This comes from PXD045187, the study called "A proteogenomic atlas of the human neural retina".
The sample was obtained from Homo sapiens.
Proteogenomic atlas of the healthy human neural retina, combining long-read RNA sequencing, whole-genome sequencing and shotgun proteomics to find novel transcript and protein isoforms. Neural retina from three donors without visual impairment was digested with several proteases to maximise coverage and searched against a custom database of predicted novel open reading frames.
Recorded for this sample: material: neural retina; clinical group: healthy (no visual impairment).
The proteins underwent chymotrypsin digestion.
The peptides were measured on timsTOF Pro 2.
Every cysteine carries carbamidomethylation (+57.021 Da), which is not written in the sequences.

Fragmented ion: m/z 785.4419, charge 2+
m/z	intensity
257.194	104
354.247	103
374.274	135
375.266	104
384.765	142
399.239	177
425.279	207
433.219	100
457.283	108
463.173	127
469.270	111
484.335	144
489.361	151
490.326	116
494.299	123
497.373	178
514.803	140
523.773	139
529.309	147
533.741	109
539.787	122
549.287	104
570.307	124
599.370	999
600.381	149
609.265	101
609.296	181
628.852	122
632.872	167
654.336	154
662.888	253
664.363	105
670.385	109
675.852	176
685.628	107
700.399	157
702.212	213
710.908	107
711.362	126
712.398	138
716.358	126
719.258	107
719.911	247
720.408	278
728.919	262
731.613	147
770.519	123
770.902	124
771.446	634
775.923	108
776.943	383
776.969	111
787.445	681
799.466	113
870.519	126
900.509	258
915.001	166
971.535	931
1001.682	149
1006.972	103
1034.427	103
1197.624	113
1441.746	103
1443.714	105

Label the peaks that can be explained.
599.370 (y5) | 600.381 (y5 M+1) | 662.888 (b12++) | 670.385 (y6) | 700.399 (b6) | 710.908 (b13-H2O++) | 712.398 (y13-H2O++) | 719.911 (b13++) | 720.408 (b13++ M+1) | 771.446 (y7) | 776.943 (precursor-NH3++) | 799.466 (b7) | 870.519 (y8) | 900.509 (b8) | 971.535 (b9)

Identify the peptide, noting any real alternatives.
KELLDTVTAPQKNL, 99%